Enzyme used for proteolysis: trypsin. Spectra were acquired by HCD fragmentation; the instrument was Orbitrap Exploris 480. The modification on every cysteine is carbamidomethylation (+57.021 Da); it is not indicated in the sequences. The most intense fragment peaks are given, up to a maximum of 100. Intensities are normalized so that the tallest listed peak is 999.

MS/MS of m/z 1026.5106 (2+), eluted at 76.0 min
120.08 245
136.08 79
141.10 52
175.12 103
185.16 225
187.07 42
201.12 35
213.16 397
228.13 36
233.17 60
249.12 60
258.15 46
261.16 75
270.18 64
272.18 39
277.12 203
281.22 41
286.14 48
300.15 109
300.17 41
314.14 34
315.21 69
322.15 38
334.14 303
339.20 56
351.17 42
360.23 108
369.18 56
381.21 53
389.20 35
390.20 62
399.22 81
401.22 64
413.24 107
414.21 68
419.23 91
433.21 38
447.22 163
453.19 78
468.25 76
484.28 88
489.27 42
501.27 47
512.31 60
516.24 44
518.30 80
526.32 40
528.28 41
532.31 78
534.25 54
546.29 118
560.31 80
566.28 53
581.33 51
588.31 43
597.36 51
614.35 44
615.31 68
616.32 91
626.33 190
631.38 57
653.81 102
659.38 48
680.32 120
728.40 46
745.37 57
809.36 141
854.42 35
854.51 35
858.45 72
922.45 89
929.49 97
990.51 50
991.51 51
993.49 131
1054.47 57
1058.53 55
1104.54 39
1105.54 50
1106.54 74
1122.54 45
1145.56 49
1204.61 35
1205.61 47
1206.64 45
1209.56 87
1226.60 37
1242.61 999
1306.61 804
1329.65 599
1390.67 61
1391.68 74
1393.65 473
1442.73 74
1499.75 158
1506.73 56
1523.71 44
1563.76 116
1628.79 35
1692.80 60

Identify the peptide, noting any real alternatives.
VLFEGLSPSEALENLMM[Oxidation]R
Confidence: 0.90
Competing matches: VLFEGLSPSEALENLM[Oxidation]MR (confidence 0.10)

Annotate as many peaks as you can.
120.08: imm F, 175.12: y1, 185.16: a2, 213.16: b2, 258.15: int(GLS), 300.15: int(EGL), 314.14: int(PSE), 322.15: y2, 334.14: int(FEG), 360.23: b3, 389.20: y3-64, 390.20: int(LFE), 447.22: int(LFEG), 453.19: y3, 489.27: b4, 518.30: a5, 528.28: b5-18, 546.29: b5, 566.28: y4, 616.32: y5-64, 631.38: a6, 653.81: y11^2, 659.38: b6, 680.32: y5, 728.40: b7-18, 745.37: y6-64, 809.36: y6, 858.45: y7-64, 922.45: y7, 929.49: y8-64, 993.49: y8, 1058.53: y9-64, 1122.54: y9, 1145.56: y10-64, 1209.56: y10, 1242.61: y11-64, 1306.61: y11, 1329.65: y12-64, 1393.65: y12, 1442.73: y13-64, 1499.75: y14-64, 1506.73: y13, 1563.76: y14, 1628.79: y15-64, 1692.80: y15

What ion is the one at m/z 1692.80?
At m/z 1692.80 the ion is y15, which denotes the last 15 residues (EGLSPSEALENLMMR), charge 1+.

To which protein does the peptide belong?
Glycerol-3-phosphate dehydrogenase [NAD(P)+] (gpsA, A0A857DIT5), residues 305 to 322.

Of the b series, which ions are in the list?
b2, b3, b4, b5 and b6.